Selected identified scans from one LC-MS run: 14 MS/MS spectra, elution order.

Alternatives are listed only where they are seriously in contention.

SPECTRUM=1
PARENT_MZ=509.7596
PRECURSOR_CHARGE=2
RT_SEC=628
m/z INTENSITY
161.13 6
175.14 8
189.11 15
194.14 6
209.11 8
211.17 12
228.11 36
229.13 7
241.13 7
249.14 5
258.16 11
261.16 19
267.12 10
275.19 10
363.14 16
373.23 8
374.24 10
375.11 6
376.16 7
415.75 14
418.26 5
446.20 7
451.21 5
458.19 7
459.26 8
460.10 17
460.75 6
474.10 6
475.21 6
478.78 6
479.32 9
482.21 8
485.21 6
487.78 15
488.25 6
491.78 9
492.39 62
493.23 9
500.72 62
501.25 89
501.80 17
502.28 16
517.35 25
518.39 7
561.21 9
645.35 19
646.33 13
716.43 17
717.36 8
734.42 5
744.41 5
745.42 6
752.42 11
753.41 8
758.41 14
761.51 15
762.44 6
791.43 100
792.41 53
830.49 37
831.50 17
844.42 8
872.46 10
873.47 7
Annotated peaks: [(501.25, "precursor-H2O++"), (830.49, "y7+"), (517.35, "y4+"), (645.35, "y5+"), (831.50, "y7+ isotope"), (716.43, "y6+"), (189.11, "b2+"), (415.75, "y7++"), (258.16, "y2-NH3+"), (275.19, "y2+ or a3+"), (374.24, "b4+"), (872.46, "b8+"), (717.36, "y6+ isotope"), (844.42, "a8+"), (459.26, "y8++"), (518.39, "y4+ isotope"), (161.13, "a2+"), (485.21, "b5-NH3+"), (744.41, "b7+")]
Best candidate: TSNAQELQK
ID confidence: 0.99
Lower-ranked matches: none

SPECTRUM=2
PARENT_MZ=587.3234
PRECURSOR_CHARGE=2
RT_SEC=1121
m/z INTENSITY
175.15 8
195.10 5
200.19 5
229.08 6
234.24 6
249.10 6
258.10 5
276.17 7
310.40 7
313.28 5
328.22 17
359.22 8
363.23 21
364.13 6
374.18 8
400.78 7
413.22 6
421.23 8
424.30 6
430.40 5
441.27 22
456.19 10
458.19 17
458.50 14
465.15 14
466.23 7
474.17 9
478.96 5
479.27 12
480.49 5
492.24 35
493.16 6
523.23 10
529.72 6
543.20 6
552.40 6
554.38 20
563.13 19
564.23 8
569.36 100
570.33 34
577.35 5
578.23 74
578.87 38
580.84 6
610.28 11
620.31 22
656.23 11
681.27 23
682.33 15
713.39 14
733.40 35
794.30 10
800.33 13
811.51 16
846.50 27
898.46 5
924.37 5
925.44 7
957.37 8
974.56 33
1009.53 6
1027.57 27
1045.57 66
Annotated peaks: [(578.23, "precursor-H2O++"), (1045.57, "y9+"), (492.24, "y4+"), (733.40, "y6+"), (974.56, "y8+"), (846.50, "y7+"), (1027.57, "b9+"), (620.31, "y5+"), (441.27, "b4+"), (363.23, "y3+"), (554.38, "b5+"), (328.22, "b3+"), (811.51, "b7+"), (523.23, "y9++"), (474.17, "y4-H2O+"), (276.17, "y2+"), (493.16, "y4+ isotope"), (413.22, "a4+"), (1009.53, "b9-H2O+"), (424.30, "b4-NH3+"), (364.13, "y3+ isotope"), (200.19, "b2+"), (898.46, "b8+"), (258.10, "y2-H2O+")]
Best candidate: KAQLLQESEK
ID confidence: 0.99
Lower-ranked matches: none

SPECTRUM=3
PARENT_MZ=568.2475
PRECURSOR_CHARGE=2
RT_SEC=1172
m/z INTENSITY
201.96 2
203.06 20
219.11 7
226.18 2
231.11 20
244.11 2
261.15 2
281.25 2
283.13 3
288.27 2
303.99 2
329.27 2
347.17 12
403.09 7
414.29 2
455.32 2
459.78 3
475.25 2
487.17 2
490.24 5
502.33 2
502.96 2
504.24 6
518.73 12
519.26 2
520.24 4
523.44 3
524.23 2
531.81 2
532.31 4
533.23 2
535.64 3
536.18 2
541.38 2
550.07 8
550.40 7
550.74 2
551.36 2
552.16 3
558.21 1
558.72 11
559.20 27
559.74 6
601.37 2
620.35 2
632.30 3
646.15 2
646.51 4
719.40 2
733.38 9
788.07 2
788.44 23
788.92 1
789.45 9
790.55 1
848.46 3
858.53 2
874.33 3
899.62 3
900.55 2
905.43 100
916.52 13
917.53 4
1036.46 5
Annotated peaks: [(905.43, "y9+"), (231.11, "b2+"), (203.06, "a2+"), (518.73, "y10++"), (733.38, "y7+"), (403.09, "b4+"), (1036.46, "y10+"), (490.24, "b5+"), (848.46, "y8+"), (874.33, "b9+")]
Best candidate: VMGDSSPEADK
ID confidence: 0.99
Lower-ranked matches: none

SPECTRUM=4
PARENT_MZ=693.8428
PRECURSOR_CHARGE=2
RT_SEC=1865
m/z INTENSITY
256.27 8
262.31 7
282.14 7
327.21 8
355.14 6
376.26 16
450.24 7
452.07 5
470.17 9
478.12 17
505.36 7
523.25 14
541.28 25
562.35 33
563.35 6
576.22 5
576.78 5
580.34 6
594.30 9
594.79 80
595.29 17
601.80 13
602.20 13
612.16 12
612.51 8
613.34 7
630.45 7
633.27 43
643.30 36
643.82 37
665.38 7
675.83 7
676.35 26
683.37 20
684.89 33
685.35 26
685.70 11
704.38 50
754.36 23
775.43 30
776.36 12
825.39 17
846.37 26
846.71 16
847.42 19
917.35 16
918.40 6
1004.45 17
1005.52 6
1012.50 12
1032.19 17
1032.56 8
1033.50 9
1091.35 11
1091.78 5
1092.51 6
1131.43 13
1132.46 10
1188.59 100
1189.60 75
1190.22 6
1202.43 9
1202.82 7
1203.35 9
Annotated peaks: [(1188.59, "y14+"), (594.79, "y14++"), (1189.60, "y14+ isotope"), (704.38, "y8+"), (633.27, "y7+"), (643.82, "y15++"), (684.89, "precursor-H2O++"), (562.35, "y6+"), (775.43, "y9+"), (846.37, "y10+"), (541.28, "b6+"), (754.36, "b9+"), (683.37, "b8+"), (825.39, "b10+"), (1004.45, "y12+"), (376.26, "y4+"), (917.35, "y11+"), (523.25, "b6-H2O+"), (776.36, "y9+ isotope"), (612.16, "b7+"), (594.30, "b7-H2O+"), (470.17, "b5+"), (450.24, "y11-H2O++"), (505.36, "y5+"), (665.38, "b8-H2O+"), (563.35, "y6+ isotope"), (355.14, "a4+"), (918.40, "y11+ isotope"), (1005.52, "y12+ isotope")]
Best candidate: TPPSSAAAAAGESAAK
ID confidence: 0.99
Lower-ranked matches: none

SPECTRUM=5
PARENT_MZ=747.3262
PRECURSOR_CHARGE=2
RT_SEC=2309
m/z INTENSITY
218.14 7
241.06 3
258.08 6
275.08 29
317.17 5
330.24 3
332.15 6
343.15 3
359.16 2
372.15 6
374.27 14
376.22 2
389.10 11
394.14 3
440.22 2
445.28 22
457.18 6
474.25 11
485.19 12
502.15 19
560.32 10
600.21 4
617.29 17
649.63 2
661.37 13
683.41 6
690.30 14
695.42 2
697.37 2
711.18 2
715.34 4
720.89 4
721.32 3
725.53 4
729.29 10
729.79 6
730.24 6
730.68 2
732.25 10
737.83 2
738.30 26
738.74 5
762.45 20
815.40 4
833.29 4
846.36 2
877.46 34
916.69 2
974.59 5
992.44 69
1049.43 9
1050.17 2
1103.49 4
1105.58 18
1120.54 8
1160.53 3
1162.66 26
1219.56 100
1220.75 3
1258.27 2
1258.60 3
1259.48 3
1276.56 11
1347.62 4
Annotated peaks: [(1219.56, "y13+"), (992.44, "y10+"), (877.46, "y9+"), (275.08, "b2+"), (1162.66, "y12+"), (738.30, "precursor-H2O++"), (445.28, "y5+"), (762.45, "y8+"), (502.15, "b5+"), (1105.58, "y11+"), (617.29, "b6+"), (374.27, "y4+"), (690.30, "y14++"), (661.37, "y7+"), (485.19, "b5-NH3+"), (1276.56, "b13+"), (474.25, "a5+"), (389.10, "b4+"), (732.25, "b7+"), (560.32, "y6+"), (1049.43, "b10+"), (1120.54, "b11+"), (218.14, "y2+"), (372.15, "b4-NH3+"), (332.15, "b3+"), (258.08, "b2-NH3+"), (317.17, "y3+"), (974.59, "y10-H2O+"), (715.34, "b7-NH3+"), (1347.62, "b14+"), (1103.49, "b11-NH3+"), (600.21, "b6-NH3+"), (815.40, "b8-H2O+"), (833.29, "b8+"), (1258.60, "b13-H2O+"), (1220.75, "y13+ isotope"), (1160.53, "b12-NH3+")]
Best candidate: NC[Carbamidomethyl]GGLDDTTDAGVAK
ID confidence: 0.99
Lower-ranked matches: none

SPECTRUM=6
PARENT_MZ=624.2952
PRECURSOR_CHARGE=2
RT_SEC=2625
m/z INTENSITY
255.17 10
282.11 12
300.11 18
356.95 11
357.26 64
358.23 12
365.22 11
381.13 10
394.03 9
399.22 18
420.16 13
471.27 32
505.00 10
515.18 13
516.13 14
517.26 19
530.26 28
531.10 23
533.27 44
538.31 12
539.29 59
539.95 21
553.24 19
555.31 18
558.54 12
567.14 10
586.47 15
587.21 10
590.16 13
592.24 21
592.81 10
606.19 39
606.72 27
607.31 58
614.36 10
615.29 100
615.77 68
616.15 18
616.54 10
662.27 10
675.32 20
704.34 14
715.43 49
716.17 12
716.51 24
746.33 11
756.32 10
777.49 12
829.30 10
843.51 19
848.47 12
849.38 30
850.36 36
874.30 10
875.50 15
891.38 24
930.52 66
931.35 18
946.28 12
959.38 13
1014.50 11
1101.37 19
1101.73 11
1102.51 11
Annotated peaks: [(615.29, "precursor-H2O++"), (930.52, "y8+"), (357.26, "y3+"), (539.29, "y9++"), (715.43, "y6+"), (533.27, "b5+"), (471.27, "y4+"), (891.38, "b8+"), (843.51, "y7+"), (931.35, "y8+ isotope"), (300.11, "b3-H2O+"), (586.47, "y5+"), (515.18, "b5-H2O+"), (662.27, "b6+")]
Best candidate: GLM[Oxidation]SQEDNPLK
ID confidence: 0.99
Lower-ranked matches: none

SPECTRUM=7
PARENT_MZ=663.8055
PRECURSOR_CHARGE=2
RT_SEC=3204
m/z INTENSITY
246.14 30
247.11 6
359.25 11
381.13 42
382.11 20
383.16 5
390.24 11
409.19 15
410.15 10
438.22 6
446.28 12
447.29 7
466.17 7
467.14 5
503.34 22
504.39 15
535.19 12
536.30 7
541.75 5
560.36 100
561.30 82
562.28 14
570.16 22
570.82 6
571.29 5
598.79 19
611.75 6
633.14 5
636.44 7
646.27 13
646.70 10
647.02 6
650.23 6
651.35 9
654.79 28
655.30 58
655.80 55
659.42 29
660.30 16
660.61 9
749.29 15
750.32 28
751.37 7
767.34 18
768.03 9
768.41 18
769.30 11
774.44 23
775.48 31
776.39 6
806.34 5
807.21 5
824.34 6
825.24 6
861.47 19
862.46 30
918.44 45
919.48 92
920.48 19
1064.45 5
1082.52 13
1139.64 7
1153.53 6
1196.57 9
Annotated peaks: [(560.36, "y6+"), (655.30, "precursor-H2O++"), (918.44, "y10+"), (381.13, "a4+"), (246.14, "y2+ or b3+"), (659.42, "y7+"), (774.44, "y8+"), (503.34, "y5+"), (598.79, "y13++"), (861.47, "y9+"), (767.34, "b8+"), (660.30, "y7+ isotope"), (749.29, "b8-H2O+"), (409.19, "b4+"), (446.28, "y4+"), (535.19, "b6-H2O+"), (359.25, "y3+"), (466.17, "b5+"), (650.23, "b7-H2O+"), (824.34, "b9+"), (438.22, "a5+"), (806.34, "b9-H2O+")]
Best candidate: MGGYGSDVGGSIAR
ID confidence: 0.99
Lower-ranked matches: none

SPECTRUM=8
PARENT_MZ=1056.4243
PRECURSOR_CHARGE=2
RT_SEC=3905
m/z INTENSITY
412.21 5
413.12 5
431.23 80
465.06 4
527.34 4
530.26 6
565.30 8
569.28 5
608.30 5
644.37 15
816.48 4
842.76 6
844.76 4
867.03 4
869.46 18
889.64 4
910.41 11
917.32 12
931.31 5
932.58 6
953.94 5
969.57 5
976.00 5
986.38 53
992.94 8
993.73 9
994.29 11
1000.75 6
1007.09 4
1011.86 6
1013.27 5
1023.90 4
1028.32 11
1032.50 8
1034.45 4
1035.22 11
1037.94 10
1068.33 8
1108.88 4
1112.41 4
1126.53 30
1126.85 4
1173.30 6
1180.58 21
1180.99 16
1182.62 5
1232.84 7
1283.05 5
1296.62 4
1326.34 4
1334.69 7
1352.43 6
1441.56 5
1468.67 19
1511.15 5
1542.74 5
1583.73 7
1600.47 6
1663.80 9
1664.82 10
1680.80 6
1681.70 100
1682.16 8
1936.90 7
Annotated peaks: [(1681.70, "b17+"), (431.23, "y4+"), (986.38, "y9+"), (1126.53, "b12+"), (1468.67, "y14+"), (644.37, "b7+"), (1664.82, "b17-H2O+ isotope"), (1663.80, "b17-H2O+"), (1583.73, "y15+"), (1936.90, "a20+"), (530.26, "y5+"), (413.12, "y4-H2O+")]
Best candidate: AAADEADPANEAPDDEVPADE
ID confidence: 0.90
Lower-ranked matches: none

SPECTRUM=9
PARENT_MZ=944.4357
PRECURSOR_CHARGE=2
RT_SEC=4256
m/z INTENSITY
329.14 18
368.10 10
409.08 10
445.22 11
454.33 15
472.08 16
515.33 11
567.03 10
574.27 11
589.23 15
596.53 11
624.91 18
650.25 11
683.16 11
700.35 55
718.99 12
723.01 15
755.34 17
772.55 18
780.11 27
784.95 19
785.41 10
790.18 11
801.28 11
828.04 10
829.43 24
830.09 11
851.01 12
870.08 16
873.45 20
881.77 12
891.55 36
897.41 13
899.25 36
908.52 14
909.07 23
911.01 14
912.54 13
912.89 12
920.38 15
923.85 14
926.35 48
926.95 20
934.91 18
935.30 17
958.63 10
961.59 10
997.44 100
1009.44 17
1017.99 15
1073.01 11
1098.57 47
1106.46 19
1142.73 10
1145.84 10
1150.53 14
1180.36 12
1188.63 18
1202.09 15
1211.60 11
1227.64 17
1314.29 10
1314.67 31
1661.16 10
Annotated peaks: [(997.44, "y9+"), (700.35, "y6+"), (1098.57, "y10+"), (891.55, "b9+"), (1314.67, "y12+"), (829.43, "y7+"), (873.45, "b9-H2O+"), (1188.63, "b12+"), (1227.64, "y11+"), (574.27, "b6+"), (515.33, "y4-NH3+")]
Best candidate: TNGLGMSETPAEPAIEDR
ID confidence: 0.90
Lower-ranked matches: none

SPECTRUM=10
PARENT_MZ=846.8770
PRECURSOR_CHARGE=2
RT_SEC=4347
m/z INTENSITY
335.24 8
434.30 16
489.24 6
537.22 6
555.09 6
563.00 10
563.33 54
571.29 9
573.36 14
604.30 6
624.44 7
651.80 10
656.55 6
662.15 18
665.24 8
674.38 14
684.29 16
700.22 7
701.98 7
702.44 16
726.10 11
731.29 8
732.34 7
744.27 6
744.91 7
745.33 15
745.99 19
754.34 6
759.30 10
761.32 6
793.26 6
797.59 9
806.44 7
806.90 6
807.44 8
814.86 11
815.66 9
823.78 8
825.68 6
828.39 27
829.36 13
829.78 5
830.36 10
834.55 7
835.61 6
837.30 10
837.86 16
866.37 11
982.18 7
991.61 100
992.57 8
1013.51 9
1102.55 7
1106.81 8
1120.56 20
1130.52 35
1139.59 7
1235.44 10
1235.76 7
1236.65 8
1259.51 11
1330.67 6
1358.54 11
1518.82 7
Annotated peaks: [(991.61, "y8+"), (563.33, "y4+"), (1130.52, "b11+"), (1120.56, "y9+"), (662.15, "y5+"), (837.86, "precursor-H2O++"), (434.30, "y3+"), (702.44, "b7+"), (684.29, "b7-H2O+"), (573.36, "b6+"), (1259.51, "b12+"), (1358.54, "b13+"), (1235.44, "y10+"), (1013.51, "b10-H2O+"), (335.24, "y2+"), (992.57, "y8+ isotope"), (1518.82, "b14+"), (1330.67, "a13+"), (793.26, "y6+"), (555.09, "b6-H2O+")]
Best candidate: AGLSEDEPTMVEVC[Carbamidomethyl]R
ID confidence: 0.99
Lower-ranked matches: none

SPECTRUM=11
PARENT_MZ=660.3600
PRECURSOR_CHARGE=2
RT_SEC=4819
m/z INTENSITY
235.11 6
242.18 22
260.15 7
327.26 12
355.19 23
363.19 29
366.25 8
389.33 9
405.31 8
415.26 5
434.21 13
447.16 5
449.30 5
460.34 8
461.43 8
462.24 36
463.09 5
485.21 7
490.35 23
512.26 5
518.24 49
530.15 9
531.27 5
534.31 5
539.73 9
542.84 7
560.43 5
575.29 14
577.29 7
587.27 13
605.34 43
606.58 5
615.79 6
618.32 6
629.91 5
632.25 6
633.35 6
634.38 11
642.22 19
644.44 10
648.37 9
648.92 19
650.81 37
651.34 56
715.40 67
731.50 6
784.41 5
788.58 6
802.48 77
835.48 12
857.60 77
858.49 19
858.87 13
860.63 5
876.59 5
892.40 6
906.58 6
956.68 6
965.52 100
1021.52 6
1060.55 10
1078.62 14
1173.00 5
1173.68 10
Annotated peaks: [(965.52, "y9+"), (802.48, "y8+"), (715.40, "y7+"), (651.34, "precursor-H2O++"), (518.24, "b5+"), (605.34, "b6+"), (490.35, "a5+"), (355.19, "b4+"), (242.18, "b3+"), (1078.62, "y10+"), (575.29, "y11++"), (587.27, "b6-H2O+"), (327.26, "a4+"), (634.38, "a7+"), (1173.68, "b12+"), (1060.55, "b11+"), (644.44, "b7-H2O+"), (539.73, "y10++"), (389.33, "y3+"), (460.34, "y4+"), (260.15, "y2+"), (731.50, "a8+"), (784.41, "y8-H2O+")]
Best candidate: GLALYSGPTAELK
ID confidence: 0.99
Lower-ranked matches: none

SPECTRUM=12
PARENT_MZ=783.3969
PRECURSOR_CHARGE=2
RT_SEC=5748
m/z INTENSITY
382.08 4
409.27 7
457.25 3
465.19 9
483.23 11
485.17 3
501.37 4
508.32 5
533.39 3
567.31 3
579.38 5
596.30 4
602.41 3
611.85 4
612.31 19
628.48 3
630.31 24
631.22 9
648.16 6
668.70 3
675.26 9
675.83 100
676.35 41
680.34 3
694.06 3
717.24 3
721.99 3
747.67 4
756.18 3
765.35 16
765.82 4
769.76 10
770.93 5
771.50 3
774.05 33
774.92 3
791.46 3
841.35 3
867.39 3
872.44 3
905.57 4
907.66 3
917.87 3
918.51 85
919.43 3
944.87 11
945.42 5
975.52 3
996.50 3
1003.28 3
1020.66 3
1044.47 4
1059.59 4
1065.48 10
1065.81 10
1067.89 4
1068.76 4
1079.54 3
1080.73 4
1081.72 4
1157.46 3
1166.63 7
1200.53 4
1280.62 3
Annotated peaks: [(918.51, "y8+"), (774.05, "precursor-H2O++"), (630.31, "b6-H2O+"), (483.23, "b5-H2O+"), (1065.48, "y9+"), (409.27, "y3+"), (1166.63, "y10+"), (579.38, "y5+"), (508.32, "y4+"), (501.37, "b5+"), (1280.62, "y11+"), (533.39, "y9++"), (841.35, "b8-NH3+"), (919.43, "y8+ isotope")]
Best candidate: EGVNTFPLEAVYAR
ID confidence: 0.99
Lower-ranked matches: none

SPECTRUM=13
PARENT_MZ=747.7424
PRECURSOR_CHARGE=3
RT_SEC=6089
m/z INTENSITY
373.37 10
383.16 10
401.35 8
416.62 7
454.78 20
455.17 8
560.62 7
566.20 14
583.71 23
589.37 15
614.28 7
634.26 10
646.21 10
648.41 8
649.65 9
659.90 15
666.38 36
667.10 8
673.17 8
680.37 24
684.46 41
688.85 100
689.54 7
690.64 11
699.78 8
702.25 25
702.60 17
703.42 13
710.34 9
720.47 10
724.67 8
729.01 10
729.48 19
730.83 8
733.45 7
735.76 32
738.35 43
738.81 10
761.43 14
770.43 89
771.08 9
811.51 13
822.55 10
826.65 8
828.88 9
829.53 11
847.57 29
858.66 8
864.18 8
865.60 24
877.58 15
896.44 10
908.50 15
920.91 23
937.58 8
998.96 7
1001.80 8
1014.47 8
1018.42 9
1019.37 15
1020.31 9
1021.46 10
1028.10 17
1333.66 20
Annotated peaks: [(688.85, "y14++"), (770.43, "y15++"), (684.46, "b7-H2O+"), (847.57, "b8-H2O+"), (702.25, "b7+"), (865.60, "b8+"), (583.71, "y12++"), (920.91, "y18++"), (454.78, "y9++"), (1333.66, "b13+"), (1028.10, "y20++"), (877.58, "y17++"), (589.37, "b6+"), (908.50, "y9+"), (811.51, "y8+"), (383.16, "b4-H2O+"), (401.35, "b4+")]
Best candidate: SVTISTIYPISNGPPGLQAAVR
ID confidence: 0.90
Lower-ranked matches: none

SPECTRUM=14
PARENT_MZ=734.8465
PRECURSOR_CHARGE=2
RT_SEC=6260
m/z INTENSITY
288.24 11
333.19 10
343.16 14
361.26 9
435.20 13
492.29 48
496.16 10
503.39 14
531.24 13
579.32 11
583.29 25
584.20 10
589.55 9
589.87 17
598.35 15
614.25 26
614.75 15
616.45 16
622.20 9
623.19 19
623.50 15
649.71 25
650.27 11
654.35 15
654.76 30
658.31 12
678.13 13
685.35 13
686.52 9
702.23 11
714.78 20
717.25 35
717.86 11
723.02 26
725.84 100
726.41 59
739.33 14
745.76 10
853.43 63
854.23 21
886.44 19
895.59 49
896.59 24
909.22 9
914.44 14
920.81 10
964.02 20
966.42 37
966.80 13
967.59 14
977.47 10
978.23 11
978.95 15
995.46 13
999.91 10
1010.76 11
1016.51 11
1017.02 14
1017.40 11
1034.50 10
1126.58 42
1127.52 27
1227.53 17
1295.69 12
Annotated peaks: [(725.84, "precursor-H2O++"), (853.43, "y7+"), (492.29, "y4+"), (1126.58, "y9+"), (966.42, "y8+"), (1127.52, "y9+ isotope"), (614.25, "y10++"), (623.19, "y5+"), (1227.53, "y10+"), (616.45, "b6+"), (598.35, "b6-H2O+"), (503.39, "b5+"), (343.16, "b4+"), (435.20, "y3+"), (288.24, "y2+"), (1016.51, "b10-H2O+"), (977.47, "b9+"), (1034.50, "b10+")]
Best candidate: GLATC[Carbamidomethyl]IDDMGFLR
ID confidence: 0.99
Lower-ranked matches: none

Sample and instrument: The sample derives from Prymnesium parvum. Digestion: trypsin. Instrument: Orbitrap Fusion, CID. Fragment masses are of low resolution, good to about 0.5 m/z.